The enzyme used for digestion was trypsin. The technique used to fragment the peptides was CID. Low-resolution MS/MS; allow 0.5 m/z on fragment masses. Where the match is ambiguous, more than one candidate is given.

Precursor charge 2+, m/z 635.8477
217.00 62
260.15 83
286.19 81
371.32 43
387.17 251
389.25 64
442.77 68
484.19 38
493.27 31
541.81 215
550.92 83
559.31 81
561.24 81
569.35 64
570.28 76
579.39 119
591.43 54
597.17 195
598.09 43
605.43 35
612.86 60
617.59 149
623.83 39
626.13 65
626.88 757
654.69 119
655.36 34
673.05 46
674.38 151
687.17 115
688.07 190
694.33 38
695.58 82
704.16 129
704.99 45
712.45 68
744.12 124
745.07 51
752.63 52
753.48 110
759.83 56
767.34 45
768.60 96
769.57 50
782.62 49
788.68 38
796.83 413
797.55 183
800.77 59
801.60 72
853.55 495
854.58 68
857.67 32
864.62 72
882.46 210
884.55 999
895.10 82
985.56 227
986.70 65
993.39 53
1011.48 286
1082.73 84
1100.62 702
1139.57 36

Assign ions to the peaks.
260.15: y_2
389.25: y_3
559.31: y_5
674.38: y_6
884.55: y_8
442.77: y_8^2
985.56: y_9
493.27: y_9^2
1100.62: y_10
550.92: y_10^2
286.19: b_3
387.17: b_4
712.45: b_7
882.46: b_9
1011.48: b_10
1139.57: b_11
371.32: y_3-H2O
541.81: y_10-H2O^2
579.39: b_6-H2O
694.33: b_7-H2O
993.39: b_10-H2O
569.35: a_6
626.88: precursor-H2O^2
986.70: y_9 isotope

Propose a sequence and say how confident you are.
AVDTPIDGIEKL (confidence 99%)

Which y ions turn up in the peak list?
y2, y3, y5, y6, y8, y9 and y10.

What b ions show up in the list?
b3, b4, b7, b9, b10 and b11.